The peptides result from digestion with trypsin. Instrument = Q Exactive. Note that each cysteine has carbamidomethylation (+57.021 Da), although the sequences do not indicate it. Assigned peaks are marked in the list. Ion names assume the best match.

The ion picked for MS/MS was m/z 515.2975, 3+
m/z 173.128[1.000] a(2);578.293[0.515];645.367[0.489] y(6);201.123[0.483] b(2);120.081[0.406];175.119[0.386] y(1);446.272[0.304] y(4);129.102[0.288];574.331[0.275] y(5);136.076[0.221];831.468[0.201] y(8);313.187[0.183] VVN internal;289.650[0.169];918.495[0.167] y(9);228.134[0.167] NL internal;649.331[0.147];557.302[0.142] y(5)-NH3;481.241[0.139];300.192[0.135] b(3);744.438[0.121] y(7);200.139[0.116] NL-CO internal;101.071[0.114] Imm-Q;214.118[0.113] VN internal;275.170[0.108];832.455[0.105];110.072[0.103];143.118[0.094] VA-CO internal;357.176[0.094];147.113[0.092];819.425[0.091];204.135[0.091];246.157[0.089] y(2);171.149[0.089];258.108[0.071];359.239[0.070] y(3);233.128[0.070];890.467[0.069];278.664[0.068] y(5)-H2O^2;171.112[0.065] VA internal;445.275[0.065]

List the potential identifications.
{"TVVVNLSSVAQSLAR": 0.99}

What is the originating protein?
Eukaryotic translation initiation factor 5 (NCU00366, Q7RYU2), residues 36 to 50.

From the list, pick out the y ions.
y1, y2, y3, y4, y5, y6, y7, y8 and y9.

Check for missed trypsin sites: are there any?
None were missed.